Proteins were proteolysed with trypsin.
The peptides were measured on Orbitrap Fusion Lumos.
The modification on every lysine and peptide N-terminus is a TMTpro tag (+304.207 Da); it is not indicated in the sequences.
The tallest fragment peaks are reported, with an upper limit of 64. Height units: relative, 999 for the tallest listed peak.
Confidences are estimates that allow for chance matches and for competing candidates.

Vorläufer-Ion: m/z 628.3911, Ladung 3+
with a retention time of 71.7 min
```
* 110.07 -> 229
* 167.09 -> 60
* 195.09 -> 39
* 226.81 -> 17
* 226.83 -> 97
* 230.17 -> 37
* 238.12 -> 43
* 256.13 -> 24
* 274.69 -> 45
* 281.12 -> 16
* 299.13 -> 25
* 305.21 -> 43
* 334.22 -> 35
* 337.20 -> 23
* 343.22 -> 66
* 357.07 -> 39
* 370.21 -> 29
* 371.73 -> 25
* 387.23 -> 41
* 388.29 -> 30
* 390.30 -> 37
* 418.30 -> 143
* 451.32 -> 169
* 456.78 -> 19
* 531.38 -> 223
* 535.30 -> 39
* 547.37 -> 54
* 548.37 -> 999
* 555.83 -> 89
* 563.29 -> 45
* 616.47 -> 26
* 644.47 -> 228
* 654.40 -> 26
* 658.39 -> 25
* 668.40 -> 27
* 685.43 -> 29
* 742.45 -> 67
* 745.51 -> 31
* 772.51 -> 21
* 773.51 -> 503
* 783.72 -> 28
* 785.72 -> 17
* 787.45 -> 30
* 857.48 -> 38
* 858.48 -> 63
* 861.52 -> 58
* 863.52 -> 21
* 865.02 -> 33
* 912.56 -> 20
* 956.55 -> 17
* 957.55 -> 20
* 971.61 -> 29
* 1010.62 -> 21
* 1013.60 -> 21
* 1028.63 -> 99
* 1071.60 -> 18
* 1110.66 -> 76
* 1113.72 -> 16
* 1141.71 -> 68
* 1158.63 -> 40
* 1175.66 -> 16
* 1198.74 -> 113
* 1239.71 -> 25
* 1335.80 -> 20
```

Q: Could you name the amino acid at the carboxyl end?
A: K, lysine.

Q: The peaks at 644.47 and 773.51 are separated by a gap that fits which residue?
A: They sit 129.04 apart, and that matches glutamate (E) (residue mass 129.04).

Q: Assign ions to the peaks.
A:
y2 548.37
b4 773.51
Imm-H 110.07
b3 644.47
b2 531.38
y1 451.32
b1 418.30
b9 1198.74
b7 1028.63
y8++ 555.83
y8 1110.66
b8 1141.71
y4 742.45
y3++ 343.22
internal GH-CO 167.09
y2++ 274.69
internal PTGLGH 563.29
internal PTG-H2O 238.12
intact tag 305.21
internal GH 195.09
a1 390.30
a4 745.51
b6 971.61
y3 685.43
b10++ 668.40
a3 616.47
y4++ 371.73
y9 1239.71
internal PTG 256.13
b7-H2O 1010.62
y7 1013.60
y6 912.56
b10 1335.80
y6++ 456.78
a8 1113.72

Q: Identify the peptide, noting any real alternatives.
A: LLIEPTGLGHPK
Probability: 99%

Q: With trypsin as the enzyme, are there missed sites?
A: Missed cleavages: none.

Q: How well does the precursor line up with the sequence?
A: A theoretical m/z of 628.3918 puts the error at -1.2 ppm.

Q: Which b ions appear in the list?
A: b1, b2, b3, b4, b6, b7, b8, b9 and b10.

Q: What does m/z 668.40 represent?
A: The ion b10++ gives the peak at m/z 668.40; it corresponds to the first 10 residues (LLIEPTGLGH), charge 2+.